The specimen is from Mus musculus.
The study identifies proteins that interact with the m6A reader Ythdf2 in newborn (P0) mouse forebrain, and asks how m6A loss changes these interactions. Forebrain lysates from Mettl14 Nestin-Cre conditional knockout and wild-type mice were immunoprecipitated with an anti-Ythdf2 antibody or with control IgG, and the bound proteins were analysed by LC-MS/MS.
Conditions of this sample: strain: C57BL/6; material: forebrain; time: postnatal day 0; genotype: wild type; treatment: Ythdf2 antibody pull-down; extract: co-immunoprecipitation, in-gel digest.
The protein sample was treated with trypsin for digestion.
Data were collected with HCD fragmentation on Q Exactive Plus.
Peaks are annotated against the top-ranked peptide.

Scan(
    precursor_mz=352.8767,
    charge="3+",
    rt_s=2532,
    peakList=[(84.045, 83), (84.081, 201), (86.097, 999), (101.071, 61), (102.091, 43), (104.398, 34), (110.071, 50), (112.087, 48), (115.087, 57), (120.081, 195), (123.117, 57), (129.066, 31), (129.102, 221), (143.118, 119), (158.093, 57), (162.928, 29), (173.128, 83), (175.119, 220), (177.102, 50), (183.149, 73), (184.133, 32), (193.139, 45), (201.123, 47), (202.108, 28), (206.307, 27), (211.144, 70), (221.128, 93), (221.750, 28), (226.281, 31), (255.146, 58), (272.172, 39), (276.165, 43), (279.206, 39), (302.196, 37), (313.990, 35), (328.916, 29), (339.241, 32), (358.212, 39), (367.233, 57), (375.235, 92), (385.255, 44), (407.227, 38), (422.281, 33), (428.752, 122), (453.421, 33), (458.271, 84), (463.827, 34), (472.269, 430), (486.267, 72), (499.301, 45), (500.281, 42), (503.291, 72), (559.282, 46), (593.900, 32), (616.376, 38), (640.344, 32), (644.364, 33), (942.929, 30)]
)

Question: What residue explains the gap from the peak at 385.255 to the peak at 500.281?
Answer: Observed 115.026, residue mass 115.027, matched to aspartate (D).

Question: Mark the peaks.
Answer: {"86.097": "imm L/I", "472.269": "y8^2", "175.119": "y1", "428.752": "y7^2", "173.128": "a2", "183.149": "int IP-28", "211.144": "int IP", "255.146": "y2-17", "158.093": "y1-17", "112.087": "imm R-17", "201.123": "b2", "385.255": "y3", "500.281": "y4", "272.172": "y2"}

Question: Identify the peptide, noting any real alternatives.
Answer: LSSLRDIPR
Confidence in the match: 99%